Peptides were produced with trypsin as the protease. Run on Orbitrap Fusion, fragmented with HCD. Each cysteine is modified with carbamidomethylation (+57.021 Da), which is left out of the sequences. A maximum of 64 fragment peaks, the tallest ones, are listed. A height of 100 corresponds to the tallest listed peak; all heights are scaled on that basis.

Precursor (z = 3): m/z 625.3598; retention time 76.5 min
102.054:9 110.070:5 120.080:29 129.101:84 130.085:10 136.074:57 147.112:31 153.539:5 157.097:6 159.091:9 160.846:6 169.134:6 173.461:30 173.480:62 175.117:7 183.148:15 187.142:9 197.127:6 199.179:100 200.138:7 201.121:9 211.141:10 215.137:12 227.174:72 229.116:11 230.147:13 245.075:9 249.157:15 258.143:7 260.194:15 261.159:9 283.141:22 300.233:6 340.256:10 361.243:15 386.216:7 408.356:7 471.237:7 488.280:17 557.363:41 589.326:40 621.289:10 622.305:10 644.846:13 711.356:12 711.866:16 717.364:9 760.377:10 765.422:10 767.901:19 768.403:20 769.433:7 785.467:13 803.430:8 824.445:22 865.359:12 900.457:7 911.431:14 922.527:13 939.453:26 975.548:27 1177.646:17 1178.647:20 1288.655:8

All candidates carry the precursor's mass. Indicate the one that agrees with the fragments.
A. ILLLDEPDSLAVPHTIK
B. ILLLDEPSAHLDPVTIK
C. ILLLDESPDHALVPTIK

It's B: ILLLDEPSAHLDPVTIK. Matched b and y ion counts: 10 for A, 13 for B and 11 for C.

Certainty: 0.99
Peak annotations: 147.112 = y1 | 260.194 = y2 | 361.243 = y3 | 557.363 = y5 | 785.467 = y7 | 922.527 = y8 | 1177.646 = y11 | 589.326 = y11 2+ | 711.356 = y13 2+ | 767.901 = y14 2+ | 824.445 = y15 2+ | 227.174 = b2 | 340.256 = b3 | 129.101 = y1-H2O | 130.085 = y1-NH3 | 975.548 = y9-H2O | 488.280 = y9-H2O 2+ | 644.846 = y12-H2O 2+ | 199.179 = a2 | 169.134 = PV-CO internal | 187.142 = TI-CO internal | 197.127 = PV internal | 201.121 = VT internal | 215.137 = TI internal | 229.116 = LD internal | 245.075 = DE internal | 471.237 = LLDE internal | 621.289 = PSAHLD internal | 102.054 = imm E | 110.070 = imm H | 768.403 = y14 2+ iso1 | 1178.647 = y11 iso1